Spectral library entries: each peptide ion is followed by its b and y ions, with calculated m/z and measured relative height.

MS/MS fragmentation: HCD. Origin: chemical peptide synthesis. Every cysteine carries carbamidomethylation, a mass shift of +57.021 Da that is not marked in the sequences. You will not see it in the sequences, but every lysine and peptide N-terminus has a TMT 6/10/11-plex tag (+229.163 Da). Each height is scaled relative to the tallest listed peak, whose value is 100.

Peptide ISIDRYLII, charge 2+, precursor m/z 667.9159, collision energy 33
132.102	4	y1
245.186	16	y2
343.254	35	b1
407.753	29	b5²⁺
430.286	8	b2
489.285	13	b6²⁺
543.370	8	b3
545.827	53	b7²⁺
602.369	100	b8²⁺
658.397	45	b4
677.434	43	y5
792.461	3	y6
814.498	1	b5
905.545	5	y7
992.578	33	y8
1090.646	6	b7
1203.730	2	b8

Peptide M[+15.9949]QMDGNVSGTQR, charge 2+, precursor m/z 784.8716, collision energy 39
175.119	63	y1
303.178	12	y2
377.206	13	b1
404.225	4	y3
461.247	17	y4
505.264	6	b2
548.279	17	y5
636.305	4	b3
647.347	7	y6
751.332	9	b4
761.390	8	y7
808.353	2	b5
818.411	100	y8
922.396	7	b6
933.438	14	y9
1021.464	2	b7
1064.479	10	y10
1108.496	1	b8
1192.537	13	y11

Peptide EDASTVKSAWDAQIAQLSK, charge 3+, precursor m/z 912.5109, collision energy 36
359.213	10	b1
376.276	26	y1
444.789	3	y6²⁺
463.308	44	y2
474.240	37	b2
545.277	7	b3
576.392	29	y3
595.345	19	b7²⁺
632.309	5	b4
638.861	16	b8²⁺
674.380	25	b9²⁺
704.450	29	y4
733.357	8	b5
767.419	15	b10²⁺
775.488	60	y5
824.933	100	b11²⁺
832.425	8	b6
860.451	26	b12²⁺
888.572	24	y6
924.481	76	b13²⁺
952.554	7	y13²⁺
981.023	31	b14²⁺
1002.088	3	y14²⁺
1016.541	23	b15²⁺
1052.612	3	y15²⁺
1080.571	17	b16²⁺
1087.667	38	y8
1096.128	4	y16²⁺
1131.646	13	y17²⁺
1137.113	5	b17²⁺
1180.629	5	b18²⁺
1189.683	13	b7
1202.694	16	y9
1276.715	3	b8
1347.752	4	b9
1388.774	9	y10
1459.811	4	y11
1546.843	4	y12
1648.858	3	b11

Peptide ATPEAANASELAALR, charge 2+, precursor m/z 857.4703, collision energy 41
175.119	78	y1
288.203	9	y2
301.207	100	b1
359.240	10	y3
402.255	53	b2
430.277	14	y4
543.361	29	y5
628.350	32	b4
672.404	6	y6
699.387	35	b5
759.436	11	y7
770.425	25	b6
830.473	13	y8
884.468	15	b7
944.516	12	y9
955.505	10	b8
1015.553	12	y10
1042.537	3	b9
1086.590	23	y11
1171.579	11	b10
1215.633	6	y12
1284.663	2	b11
1312.686	39	y13
1355.700	3	b12
1413.733	6	y14

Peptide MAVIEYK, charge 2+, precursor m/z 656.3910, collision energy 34
361.211	72	b1
376.276	42	y1
432.248	89	b2
531.316	100	b3
539.339	72	y2
644.400	59	b4
668.382	68	y3
773.443	61	b5
781.466	77	y4
880.534	40	y5
936.506	18	b6
951.571	60	y6

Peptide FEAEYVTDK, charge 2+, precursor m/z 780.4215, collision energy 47
376.276	80	y1
377.239	70	b1
491.303	11	y2
506.281	100	b2
577.318	42	b3
592.350	13	y3
691.419	4	y4
706.361	60	b4
854.482	2	y5
869.424	12	b5
968.493	2	b6